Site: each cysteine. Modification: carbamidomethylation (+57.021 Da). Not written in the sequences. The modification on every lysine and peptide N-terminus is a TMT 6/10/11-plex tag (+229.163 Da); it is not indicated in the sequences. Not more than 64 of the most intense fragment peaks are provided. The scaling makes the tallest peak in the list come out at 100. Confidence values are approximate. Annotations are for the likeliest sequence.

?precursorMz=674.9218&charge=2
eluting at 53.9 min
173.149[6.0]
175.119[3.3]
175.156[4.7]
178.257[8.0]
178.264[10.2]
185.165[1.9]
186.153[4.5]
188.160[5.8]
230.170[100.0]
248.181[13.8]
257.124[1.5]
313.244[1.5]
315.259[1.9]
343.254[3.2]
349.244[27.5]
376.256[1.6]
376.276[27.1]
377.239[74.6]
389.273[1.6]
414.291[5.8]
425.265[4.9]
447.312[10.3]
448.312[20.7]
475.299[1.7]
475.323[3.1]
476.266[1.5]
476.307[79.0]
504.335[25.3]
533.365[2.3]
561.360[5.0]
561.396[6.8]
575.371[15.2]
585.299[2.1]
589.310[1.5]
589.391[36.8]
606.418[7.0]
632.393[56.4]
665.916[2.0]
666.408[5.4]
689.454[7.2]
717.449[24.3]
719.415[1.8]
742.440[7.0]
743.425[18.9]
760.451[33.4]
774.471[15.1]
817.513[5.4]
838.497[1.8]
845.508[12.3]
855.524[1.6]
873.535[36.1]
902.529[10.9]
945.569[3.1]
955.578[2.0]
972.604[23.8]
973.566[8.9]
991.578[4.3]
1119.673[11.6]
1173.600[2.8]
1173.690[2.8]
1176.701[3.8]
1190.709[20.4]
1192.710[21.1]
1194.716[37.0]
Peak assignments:
| m/z | ion |
|---|---|
| 376.276 | y1 |
| 447.312 | y2 |
| 504.335 | y3 |
| 575.371 | y4 |
| 632.393 | y5 |
| 760.451 | y6 |
| 873.535 | y7 |
| 972.604 | y8 |
| 377.239 | b1 |
| 476.307 | b2 |
| 589.391 | b3 |
| 717.449 | b4 |
| 774.471 | b5 |
| 845.508 | b6 |
| 902.529 | b7 |
| 973.566 | b8 |
| 743.425 | y6-NH3 |
| 955.578 | y8-NH3 |
| 349.244 | a1 |
| 448.312 | a2 |
| 561.396 | a3 |
| 689.454 | a4 |
| 817.513 | a6 |
| 945.569 | a8 |
| 665.916 | parent-H2O^2 |
| 666.408 | parent-NH3^2 |
| 257.124 | QGA internal |
| 230.170 | cleaved tag |
Sequences that fit:
1) FVIQGAGAK - 0.99
Molecular formula: C57[13C]8H107N13[15N]2O15 | Calculated mass: 1347.8280 Da | Mass error: +0.8 ppm | Share of listed intensity explained: 76% | Bond coverage: 8 of 8

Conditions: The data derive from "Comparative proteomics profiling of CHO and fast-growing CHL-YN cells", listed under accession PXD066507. The sample material stems from Cricetulus griseus. Sample conditions: tmt channels: CHO-K1-IgG cells, CHL-YN-IgG cells, lung tissue (triplicates); fraction: 23. Cleavage enzyme: trypsin. The mass spectrometer used was Orbitrap Fusion Lumos, with HCD as the fragmentation method.